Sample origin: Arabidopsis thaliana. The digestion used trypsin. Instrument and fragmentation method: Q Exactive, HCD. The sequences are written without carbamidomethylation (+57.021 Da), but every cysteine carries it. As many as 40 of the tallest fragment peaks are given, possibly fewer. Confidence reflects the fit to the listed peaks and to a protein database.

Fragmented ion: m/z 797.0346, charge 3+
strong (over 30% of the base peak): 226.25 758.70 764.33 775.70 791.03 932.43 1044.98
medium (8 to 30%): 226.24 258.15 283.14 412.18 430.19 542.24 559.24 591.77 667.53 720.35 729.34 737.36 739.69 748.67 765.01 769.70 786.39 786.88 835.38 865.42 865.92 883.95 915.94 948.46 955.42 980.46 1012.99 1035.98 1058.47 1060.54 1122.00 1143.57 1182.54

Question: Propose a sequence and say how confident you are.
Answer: DGKEETSAHQVM[+15.9949]KPDESTQQK
P(correct): 0.99

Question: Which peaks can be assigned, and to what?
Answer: 775.70 (precursor-CH4SO+++) | 932.43 (y8) | 758.70 (y20+++) | 1044.98 (y18++) | 791.03 (precursor-H2O+++) | 980.46 (y17++) | 915.94 (y16++) | 283.14 (b3-H2O) | 430.19 (b4) | 729.34 (b13++) | 865.92 (y15++ isotope) | 559.24 (b5) | 542.24 (b10++) | 1012.99 (y18-CH4SO++) | 865.42 (y15++) | 1060.54 (y9) | 258.15 (y2-NH3) | 948.46 (y17-CH4SO++) | 720.35 (y6) | 739.69 (y19+++) | 955.42 (b9) | 591.77 (b11++) | 835.38 (y7) | 1143.57 (y10-CH4SO) | 1182.54 (b11) | 1035.98 (y18-H2O++) | 786.39 (y13++) | 412.18 (b4-H2O) | 1122.00 (b20++)